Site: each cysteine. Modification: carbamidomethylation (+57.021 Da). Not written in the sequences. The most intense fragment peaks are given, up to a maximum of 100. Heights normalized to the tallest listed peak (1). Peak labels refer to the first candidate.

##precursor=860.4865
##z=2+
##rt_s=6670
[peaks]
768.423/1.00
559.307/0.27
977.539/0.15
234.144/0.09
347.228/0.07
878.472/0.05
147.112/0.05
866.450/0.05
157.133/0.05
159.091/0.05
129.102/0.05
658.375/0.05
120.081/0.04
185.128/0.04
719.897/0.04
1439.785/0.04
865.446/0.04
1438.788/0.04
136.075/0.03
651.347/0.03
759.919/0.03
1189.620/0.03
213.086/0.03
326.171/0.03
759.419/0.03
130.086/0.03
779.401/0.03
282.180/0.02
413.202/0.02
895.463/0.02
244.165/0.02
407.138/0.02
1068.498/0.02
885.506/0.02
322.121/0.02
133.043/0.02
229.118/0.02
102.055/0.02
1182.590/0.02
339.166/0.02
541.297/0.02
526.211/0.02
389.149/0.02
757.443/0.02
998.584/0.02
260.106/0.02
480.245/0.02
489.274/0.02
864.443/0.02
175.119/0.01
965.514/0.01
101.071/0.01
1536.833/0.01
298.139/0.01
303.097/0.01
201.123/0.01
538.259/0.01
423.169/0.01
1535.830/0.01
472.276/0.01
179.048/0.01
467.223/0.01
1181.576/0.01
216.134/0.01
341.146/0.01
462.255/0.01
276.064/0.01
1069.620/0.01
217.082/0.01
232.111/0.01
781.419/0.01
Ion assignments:
147.112 y1 +K
234.144 y2 +S
347.228 y3 +L
462.255 y4 +D
559.307 y5 +P
658.375 y6 +V
757.443 y7 +V
885.506 y8 +Q
998.584 y9 +L
1069.620 y10 +A
1438.788 y14
719.897 y14^2+
1535.830 y15 +P
768.423 y15^2+
185.128 b2 +AL
282.180 b3 +P
651.347 b7
129.102 y1-H2O
130.086 y1-NH3
216.134 y2-H2O
541.297 y5-H2O
759.419 y15-H2O^2+
157.133 a2
201.123 internal LS
213.086 internal PD
229.118 internal DL
326.171 internal PDL
339.166 internal PPGS
413.202 internal PDLS
467.223 internal PPGSQ
538.259 internal PPGSQA
101.071 immonium Q
759.919 y15-H2O^2+ iso1
1439.785 y14 iso1
1536.833 y15 iso1
Ranked matches: {"ALPPGSQALQVVPDLSK": 0.99}
Mods: none | Elemental formula: C77H130N20O24 | Monoisotopic mass: 1718.9567 Da | Bonds covered: 12 of 16 | Organism: Homo sapiens | Measured neutral mass: 1718.958 Da

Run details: The analysed material came from Homo sapiens. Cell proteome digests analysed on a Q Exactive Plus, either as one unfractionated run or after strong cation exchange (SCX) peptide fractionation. Peptides were fragmented with HCD.